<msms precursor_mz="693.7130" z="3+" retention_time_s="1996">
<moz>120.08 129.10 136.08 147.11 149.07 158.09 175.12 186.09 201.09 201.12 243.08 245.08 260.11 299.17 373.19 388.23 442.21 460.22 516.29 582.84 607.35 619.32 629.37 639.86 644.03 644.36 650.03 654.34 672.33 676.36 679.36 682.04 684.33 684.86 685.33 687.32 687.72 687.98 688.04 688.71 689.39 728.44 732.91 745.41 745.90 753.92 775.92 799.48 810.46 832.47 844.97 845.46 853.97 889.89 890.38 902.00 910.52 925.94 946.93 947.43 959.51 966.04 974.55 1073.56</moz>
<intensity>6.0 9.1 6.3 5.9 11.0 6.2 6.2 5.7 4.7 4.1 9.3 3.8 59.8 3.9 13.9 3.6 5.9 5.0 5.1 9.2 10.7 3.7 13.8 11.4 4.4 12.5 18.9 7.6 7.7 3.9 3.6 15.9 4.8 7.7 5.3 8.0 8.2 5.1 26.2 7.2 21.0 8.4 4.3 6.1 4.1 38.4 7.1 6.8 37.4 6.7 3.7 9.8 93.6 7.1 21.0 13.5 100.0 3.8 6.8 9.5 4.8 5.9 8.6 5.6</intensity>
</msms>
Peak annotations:
y1-NH3 158.09
y1 175.12
internal GQ 186.09
internal LS 201.12
b2-NH3 243.08
b2 260.11
internal LGQ 299.17
b3 373.19
b4-H2O 442.21
b4 460.22
y10++ 582.84
y16+++ 607.35
y11++ 639.86
y17+++ 650.03
b6-NH3 685.33
precursor-NH3+++ 688.04
y12++ 689.39
y13++ 753.92
y14++ 810.46
y15-H2O++ 844.97
y15-NH3++ 845.46
y15++ 853.97
y16-NH3++ 902.00
y16++ 910.52
y17-NH3++ 966.04
y17++ 974.55
Peptide matches:
1) MQLSIEVNPNRPLGQRAR: high, 99%
Mods: none
Calculated mass: 2078.1167 Da
Mass error: +0.2 ppm
Intensity explained: 66%
Bonds covered: 9 of 17
Precursor neutral mass: 2078.117 Da
Residues whose order the peaks leave open: P9-A17

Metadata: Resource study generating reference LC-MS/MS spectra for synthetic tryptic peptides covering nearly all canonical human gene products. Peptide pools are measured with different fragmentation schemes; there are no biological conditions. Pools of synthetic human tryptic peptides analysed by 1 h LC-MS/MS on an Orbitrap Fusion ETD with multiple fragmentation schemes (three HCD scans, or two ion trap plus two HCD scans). Sample details: run type: standard. Fragmentation mode: HCD. The peptides are synthetic standards.